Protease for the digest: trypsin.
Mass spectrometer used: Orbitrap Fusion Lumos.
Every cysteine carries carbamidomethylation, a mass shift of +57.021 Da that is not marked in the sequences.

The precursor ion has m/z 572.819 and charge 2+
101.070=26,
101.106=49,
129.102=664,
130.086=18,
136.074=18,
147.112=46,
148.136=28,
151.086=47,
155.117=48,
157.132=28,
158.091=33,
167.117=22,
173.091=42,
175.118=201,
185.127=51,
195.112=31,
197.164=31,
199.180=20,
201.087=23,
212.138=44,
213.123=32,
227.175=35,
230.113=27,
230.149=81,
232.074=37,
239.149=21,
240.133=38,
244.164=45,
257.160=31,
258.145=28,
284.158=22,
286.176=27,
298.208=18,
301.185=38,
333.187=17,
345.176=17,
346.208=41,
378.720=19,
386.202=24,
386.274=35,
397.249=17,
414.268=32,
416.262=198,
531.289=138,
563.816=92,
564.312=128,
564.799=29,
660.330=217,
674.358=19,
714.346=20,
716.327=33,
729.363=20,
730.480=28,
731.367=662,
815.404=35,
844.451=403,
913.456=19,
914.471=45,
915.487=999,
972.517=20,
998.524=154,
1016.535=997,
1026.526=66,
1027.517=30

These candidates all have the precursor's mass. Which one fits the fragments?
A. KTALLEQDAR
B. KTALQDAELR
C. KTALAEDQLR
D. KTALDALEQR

The answer is KTALAEDQLR, option C.

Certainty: almost certain, 99%
Fragment matches: y1+ 175.118, y3+ 416.262, y4+ 531.289, y5+ 660.330, y6+ 731.367, y7+ 844.451, y8+ 915.487, y9+ 1016.535, b2+ 230.149, b3+ 301.185, b4+ 414.268, y1-NH3+ 158.091, y6-NH3+ 714.346, y9-H2O+ 998.524, b2-H2O+ 212.138, b2-NH3+ 213.123, b3-NH3+ 284.158, a1+ 101.106, a4+ 386.274, prec-H2O++ 563.816, int AL-CO 157.132, int TA 173.091, int AL 185.127, int AE 201.087, int TAL 286.176, Imm-Q 101.070